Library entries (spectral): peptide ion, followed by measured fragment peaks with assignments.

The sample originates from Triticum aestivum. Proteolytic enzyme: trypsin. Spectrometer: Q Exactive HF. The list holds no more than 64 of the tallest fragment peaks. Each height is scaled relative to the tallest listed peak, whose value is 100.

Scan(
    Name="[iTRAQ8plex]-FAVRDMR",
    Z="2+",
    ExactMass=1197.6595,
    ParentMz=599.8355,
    masses=np.array([104.053, 110.071, 112.087, 129.102, 141.093, 141.102, 143.101, 145.100, 145.109, 147.109, 157.108, 158.092, 159.103, 161.110, 163.110, 169.097, 174.069, 175.119, 201.184, 203.183, 205.190, 209.044, 215.121, 219.195, 221.194, 223.200, 233.132, 268.165, 289.132, 305.210, 306.159, 325.187, 334.124, 382.129, 421.186, 444.259, 447.257, 451.314, 452.277, 472.255, 521.784, 523.315, 569.818, 590.828, 591.323, 622.382, 730.367, 738.359, 747.393, 761.455, 778.482, 821.525, 834.427, 852.439, 876.483, 877.424, 892.501, 893.510, 894.524, 896.460, 994.526, 996.546, 1039.535, 1042.563]),
    heights=np.array([3, 3, 5, 4, 3, 4, 4, 5, 4, 4, 3, 4, 3, 3, 3, 5, 3, 16, 16, 8, 2, 3, 3, 14, 7, 2, 2, 3, 5, 4, 100, 9, 2, 4, 4, 4, 2, 2, 11, 3, 8, 8, 6, 7, 20, 5, 4, 6, 2, 2, 4, 15, 7, 3, 9, 9, 3, 53, 15, 2, 3, 3, 3, 4]),
    annotation=["imm. M", "", "imm. R-NH3", "", "", "", "", "", "", "", "y1-H2O", "y1-NH3", "", "", "", "", "", "y1", "", "", "", "", "", "", "", "", "", "", "y2-NH3", "tag ion", "y2", "", "", "", "y3", "", "b5²⁺", "", "b1", "", "", "b2", "", "prec-H2O²⁺", "prec-NH3²⁺", "b3", "y6-NH3", "", "y6", "b4-NH3", "b4", "", "", "", "b5-NH3", "", "", "b5", "", "", "", "", "", ""]
)
Posterior probability: 99%

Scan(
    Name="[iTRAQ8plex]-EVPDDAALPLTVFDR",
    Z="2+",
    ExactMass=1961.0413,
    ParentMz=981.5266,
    masses=np.array([103.813, 133.343, 141.093, 143.100, 143.108, 144.525, 145.100, 145.109, 147.108, 158.092, 159.103, 161.110, 163.110, 175.118, 177.531, 190.535, 201.183, 203.183, 211.144, 213.087, 219.193, 221.194, 234.190, 245.438, 267.253, 294.181, 304.225, 305.211, 315.109, 328.113, 387.850, 399.150, 406.255, 428.766, 433.247, 434.252, 450.048, 470.186, 505.326, 533.320, 637.327, 639.696, 847.461, 860.423, 924.488, 931.459, 960.545, 973.015, 975.512, 1002.494, 1008.053, 1009.489, 1031.585, 1102.620, 1115.578, 1217.644, 1429.727, 1528.795, 1657.835, 1817.906, 1920.476]),
    heights=np.array([3, 3, 4, 4, 6, 3, 6, 6, 3, 3, 4, 3, 3, 37, 3, 3, 17, 7, 5, 3, 8, 3, 3, 2, 3, 4, 3, 5, 2, 7, 3, 5, 4, 3, 3, 100, 3, 6, 16, 48, 4, 4, 18, 10, 4, 4, 6, 5, 6, 5, 3, 4, 4, 29, 11, 17, 52, 16, 9, 5, 3]),
    annotation=["", "", "", "", "", "", "", "", "", "y1-NH3", "", "", "", "y1", "", "", "", "", "internal LP", "internal PD", "", "", "", "", "", "", "", "tag ion", "", "internal PDD", "", "internal PDDA", "a1", "", "", "b1", "", "internal PDDAA", "a2", "b2", "y5", "", "y7", "b5", "", "b6", "y8", "prec-NH3²⁺", "", "b7", "", "", "y9", "y10", "b8", "y11", "y13", "y14", "", "", ""]
)
Posterior probability: 99%

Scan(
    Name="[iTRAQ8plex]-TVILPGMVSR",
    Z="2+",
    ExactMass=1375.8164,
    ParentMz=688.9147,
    masses=np.array([136.075, 141.093, 143.101, 145.100, 145.109, 147.108, 158.092, 163.110, 173.074, 175.119, 199.107, 201.123, 201.184, 203.183, 219.195, 227.102, 265.118, 286.122, 298.176, 305.210, 357.194, 362.230, 376.247, 385.190, 388.245, 406.257, 451.314, 487.314, 505.325, 549.311, 552.362, 567.317, 585.370, 586.300, 618.409, 622.315, 629.306, 646.332, 679.336, 679.908, 681.403, 702.385, 730.380, 731.491, 755.475, 759.417, 792.418, 844.467, 865.448, 870.501, 872.500, 893.443, 966.493, 971.568, 994.490, 1001.540, 1028.589, 1070.561, 1072.610, 1158.622, 1216.693, 1230.710, 1232.699, 1234.711]),
    heights=np.array([79, 6, 10, 11, 10, 6, 6, 6, 6, 35, 15, 6, 31, 12, 16, 22, 10, 9, 6, 8, 8, 7, 16, 8, 17, 14, 16, 7, 17, 8, 17, 11, 12, 6, 15, 8, 14, 35, 6, 17, 8, 16, 25, 11, 31, 18, 11, 11, 13, 6, 27, 8, 19, 30, 12, 13, 7, 12, 100, 12, 6, 7, 11, 13]),
    annotation=["", "", "", "", "", "", "y1-NH3", "", "", "y1", "", "", "", "", "", "", "", "internal PGM", "", "tag ion", "", "", "", "internal PGMV", "", "b1", "", "b2-H2O", "b2", "", "", "", "", "", "b3", "", "y6-NH3", "y6", "", "prec-H2O²⁺", "", "", "", "b4", "", "y7", "", "", "", "", "y8", "", "", "y9", "", "", "", "", "", "", "", "", "", ""]
)
Posterior probability: 99%

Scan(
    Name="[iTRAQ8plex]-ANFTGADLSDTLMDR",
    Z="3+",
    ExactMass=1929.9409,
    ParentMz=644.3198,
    masses=np.array([129.065, 136.075, 141.093, 141.102, 143.100, 145.100, 145.109, 147.108, 158.092, 159.076, 175.118, 201.123, 201.184, 203.183, 209.703, 219.194, 221.194, 227.102, 244.092, 273.119, 286.103, 290.145, 304.113, 305.210, 345.138, 360.701, 376.246, 389.210, 404.158, 418.293, 421.185, 451.316, 489.330, 490.288, 534.270, 543.360, 602.413, 609.362, 635.316, 637.358, 671.434, 692.455, 720.393, 738.405, 746.430, 750.344, 772.427, 795.426, 819.366, 837.375, 859.519, 870.511, 871.496, 918.553, 950.458, 981.488, 983.597, 984.582, 1017.616, 1065.484, 1070.601, 1146.684, 1148.689, 1193.542]),
    heights=np.array([10, 10, 9, 9, 11, 13, 13, 9, 12, 10, 90, 19, 32, 10, 9, 26, 10, 15, 13, 9, 9, 10, 9, 19, 11, 19, 57, 12, 11, 28, 17, 22, 22, 100, 17, 28, 11, 17, 64, 44, 9, 10, 10, 13, 14, 40, 10, 28, 10, 77, 11, 9, 35, 14, 27, 69, 20, 75, 11, 23, 20, 15, 9, 19]),
    annotation=["internal GA", "", "", "", "", "", "", "", "y1-NH3", "internal TG", "y1", "internal LS", "", "", "", "", "", "", "internal GAD", "y2-NH3", "internal SDT-H2O", "y2", "internal SDT", "tag ion", "internal TGAD", "", "b1", "", "y3-NH3", "", "y3", "", "", "b2", "y4", "", "", "a3", "y5", "b3", "", "", "b4-H2O", "b4", "", "y6", "", "b5", "y7-H2O", "y7", "", "", "", "", "y8", "b7", "", "", "", "y9", "", "", "", "y11"]
)
Posterior probability: 99%

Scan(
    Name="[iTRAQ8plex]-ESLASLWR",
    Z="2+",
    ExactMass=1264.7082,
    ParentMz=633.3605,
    masses=np.array([101.071, 110.071, 112.087, 136.075, 139.086, 141.093, 141.102, 143.100, 145.100, 145.109, 147.108, 158.092, 159.091, 159.103, 161.110, 163.111, 169.096, 175.118, 197.092, 201.183, 203.183, 205.190, 209.698, 209.711, 219.194, 221.193, 240.134, 268.129, 288.203, 305.208, 344.171, 379.156, 380.159, 418.294, 434.252, 451.314, 476.264, 520.338, 521.284, 548.336, 561.313, 597.407, 624.356, 635.352, 705.402, 745.439, 774.426, 792.436, 832.466, 849.436, 850.404, 887.510, 905.520, 943.497, 961.507, 1047.526, 1103.597, 1105.601, 1117.593, 1119.605, 1121.609, 1123.606, 1125.613, 1127.457]),
    heights=np.array([9, 17, 11, 22, 8, 15, 7, 13, 15, 9, 8, 27, 37, 10, 12, 13, 22, 82, 20, 51, 17, 11, 16, 8, 31, 9, 14, 47, 8, 15, 26, 7, 8, 11, 34, 21, 18, 9, 11, 14, 11, 8, 13, 9, 13, 19, 13, 22, 62, 7, 13, 17, 14, 16, 100, 20, 7, 8, 8, 12, 29, 30, 12, 14]),
    annotation=["", "", "imm. R-NH3", "", "", "", "", "", "", "", "", "y1-NH3", "imm. W", "", "", "", "", "y1", "", "", "", "", "", "", "", "", "", "", "", "", "y2-NH3", "", "", "", "b1", "", "", "", "b2", "", "y4", "", "prec-H2O²⁺", "", "b4", "y6", "b5-H2O", "b5", "y7", "", "", "b6-H2O", "b6", "", "", "", "", "", "", "", "", "", "", ""]
)
Posterior probability: 99%

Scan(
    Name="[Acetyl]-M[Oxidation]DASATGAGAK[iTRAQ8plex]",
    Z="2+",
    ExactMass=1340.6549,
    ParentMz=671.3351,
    masses=np.array([104.990, 112.087, 124.416, 130.560, 134.706, 141.093, 145.100, 145.110, 145.711, 159.076, 162.058, 175.119, 184.595, 187.071, 190.053, 201.183, 203.183, 205.191, 209.752, 212.104, 219.194, 221.194, 223.201, 241.082, 243.709, 256.093, 260.124, 261.894, 274.104, 291.391, 299.137, 305.080, 305.212, 312.119, 327.130, 348.122, 376.117, 445.139, 451.316, 463.149, 489.249, 516.175, 522.353, 558.151, 579.376, 617.225, 650.410, 674.246, 707.433, 808.479, 861.507, 879.518, 879.915, 896.182, 948.537, 966.545, 981.362]),
    heights=np.array([4, 4, 4, 4, 3, 8, 6, 4, 4, 5, 6, 6, 3, 4, 91, 13, 9, 4, 14, 4, 15, 9, 4, 6, 3, 9, 5, 3, 7, 3, 4, 100, 8, 7, 7, 6, 59, 15, 28, 14, 4, 9, 11, 3, 38, 6, 14, 5, 38, 26, 4, 10, 4, 3, 6, 14, 4]),
    annotation=["", "", "", "", "", "", "", "", "", "internal AS", "a1", "", "", "internal DA", "b1", "", "", "", "", "", "", "", "", "b2-CH4SO", "", "internal DAS-H2O", "internal SAT", "", "internal DAS", "", "", "b2", "tag ion", "b3-CH4SO", "", "a3", "b3", "b4-H2O", "y1", "b4", "", "b5-H2O", "y2", "", "y3", "b6-H2O", "y4", "b7-H2O", "y5", "y6", "y7-H2O", "y7", "", "", "y8-H2O", "y8", ""]
)
Posterior probability: 99%